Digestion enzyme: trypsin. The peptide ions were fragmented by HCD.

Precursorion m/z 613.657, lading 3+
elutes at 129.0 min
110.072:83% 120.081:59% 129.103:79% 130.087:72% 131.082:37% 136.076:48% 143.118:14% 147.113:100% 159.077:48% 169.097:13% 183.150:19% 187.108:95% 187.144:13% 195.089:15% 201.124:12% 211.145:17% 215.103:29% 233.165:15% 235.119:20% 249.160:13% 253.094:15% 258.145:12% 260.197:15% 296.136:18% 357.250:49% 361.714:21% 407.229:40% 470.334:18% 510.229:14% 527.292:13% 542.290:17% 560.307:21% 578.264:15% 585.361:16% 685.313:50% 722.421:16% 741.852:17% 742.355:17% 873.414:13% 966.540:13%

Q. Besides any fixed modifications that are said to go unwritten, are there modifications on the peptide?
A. Yes, the peptide has deamidation on N1.

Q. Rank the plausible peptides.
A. N(deam)VTGHYISPFHDIPLK
Conf.: 99%
Alternative assignments: none

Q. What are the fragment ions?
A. 110.072 -> immonium H | 120.081 -> immonium F | 129.103 -> y1-H2O | 130.087 -> y1-NH3 | 131.082 -> TG-CO internal | 136.076 -> immonium Y | 147.113 -> y1 | 159.077 -> TG internal | 183.150 -> IP-CO internal | 187.108 -> a2 | 195.089 -> GH internal | 201.124 -> VT internal | 211.145 -> IP internal | 215.103 -> b2 | 253.094 -> HD internal | 258.145 -> VTG internal | 260.197 -> y2 | 296.136 -> TGH internal | 357.250 -> y3 | 361.714 -> y6++ | 470.334 -> y4 | 510.229 -> b5 | 527.292 -> y9++ | 542.290 -> y14+++ | 585.361 -> y5 | 685.313 -> b12++ | 722.421 -> y6 | 741.852 -> b13++ | 742.355 -> b13++ iso1 | 873.414 -> b8 | 966.540 -> y8